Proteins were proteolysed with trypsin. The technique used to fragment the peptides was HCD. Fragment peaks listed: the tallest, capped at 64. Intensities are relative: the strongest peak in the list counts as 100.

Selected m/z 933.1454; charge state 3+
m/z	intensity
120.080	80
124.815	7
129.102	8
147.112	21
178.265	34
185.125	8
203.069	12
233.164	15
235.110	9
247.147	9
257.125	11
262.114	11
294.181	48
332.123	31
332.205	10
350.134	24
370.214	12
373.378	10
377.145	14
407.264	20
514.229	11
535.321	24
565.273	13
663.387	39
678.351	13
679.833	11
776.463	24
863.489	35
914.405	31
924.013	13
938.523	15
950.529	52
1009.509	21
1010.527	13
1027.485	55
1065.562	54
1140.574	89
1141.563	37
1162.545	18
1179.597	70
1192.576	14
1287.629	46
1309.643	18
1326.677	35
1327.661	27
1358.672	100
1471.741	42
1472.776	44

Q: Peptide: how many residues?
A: Residues: 24.

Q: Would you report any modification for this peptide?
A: No, none to report.

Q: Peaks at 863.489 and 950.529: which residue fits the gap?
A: Gap of 87.040 observed, consistent with residue mass 87.032 for serine (S).

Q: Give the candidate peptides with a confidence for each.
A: DSFIAQDHILFALFNDSSIQQIFK
Confidence: 0.99
Alternative assignments: nothing close

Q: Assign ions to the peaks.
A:
| m/z | ion |
|---|---|
| 120.08 | immonium F |
| 129.10 | y1-H2O |
| 147.11 | y1 |
| 203.07 | b2 |
| 257.13 | QQ internal |
| 294.18 | y2 |
| 332.12 | b3-H2O |
| 350.13 | b3 |
| 377.15 | FND internal |
| 407.26 | y3 |
| 535.32 | y4 |
| 663.39 | y5 |
| 679.83 | b12^2 |
| 776.46 | y6 |
| 863.49 | y7 |
| 914.41 | b8 |
| 950.53 | y8 |
| 1027.49 | b9 |
| 1065.56 | y9 |
| 1140.57 | b10 |
| 1179.60 | y10 |
| 1287.63 | b11 |
| 1309.64 | y11-NH3 |
| 1326.68 | y11 |
| 1358.67 | b12 |
| 1471.74 | b13 |

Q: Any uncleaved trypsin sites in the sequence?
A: Zero missed sites.

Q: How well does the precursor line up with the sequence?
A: We calculate m/z 933.1447, so the error is +0.7 ppm.

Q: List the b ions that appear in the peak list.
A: b2, b3, b8, b9, b10, b11, b12 and b13.

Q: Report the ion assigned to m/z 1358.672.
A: Assignment for m/z 1358.672: b12, i.e. the first 12 residues (DSFIAQDHILFA), charge 1+.